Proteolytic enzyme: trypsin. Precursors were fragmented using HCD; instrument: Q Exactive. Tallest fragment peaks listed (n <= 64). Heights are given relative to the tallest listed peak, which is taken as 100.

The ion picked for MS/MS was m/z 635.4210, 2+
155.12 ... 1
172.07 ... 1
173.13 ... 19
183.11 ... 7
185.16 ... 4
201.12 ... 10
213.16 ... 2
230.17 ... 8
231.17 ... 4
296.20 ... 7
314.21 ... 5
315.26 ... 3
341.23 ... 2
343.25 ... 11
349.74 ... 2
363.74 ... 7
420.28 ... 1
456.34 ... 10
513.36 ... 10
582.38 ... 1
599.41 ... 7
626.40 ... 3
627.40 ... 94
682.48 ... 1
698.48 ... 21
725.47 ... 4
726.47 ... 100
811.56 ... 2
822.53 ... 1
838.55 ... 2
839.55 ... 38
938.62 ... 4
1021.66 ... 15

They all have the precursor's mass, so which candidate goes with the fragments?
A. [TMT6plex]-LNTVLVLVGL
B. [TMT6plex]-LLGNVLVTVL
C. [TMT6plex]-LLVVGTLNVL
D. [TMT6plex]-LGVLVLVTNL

Which one? B, [TMT6plex]-LLGNVLVTVL. Looking at matched b and y ions, we get 1 for A, 8 for B, 3 for C and 1 for D.

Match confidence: 0.99
Identified fragments:
172.07	int GN
173.13	int VT-CO
183.11	int VT-H2O
201.12	int VT
213.16	y2-H2O
230.17	intact tag
231.17	y2
314.21	y3-H2O
315.26	a1
343.25	b1
456.34	b2
513.36	b3
599.41	a4
627.40	b4
698.48	a5
726.47	b5
811.56	a6
822.53	b6-NH3
839.55	b6
938.62	b7
1021.66	b8-H2O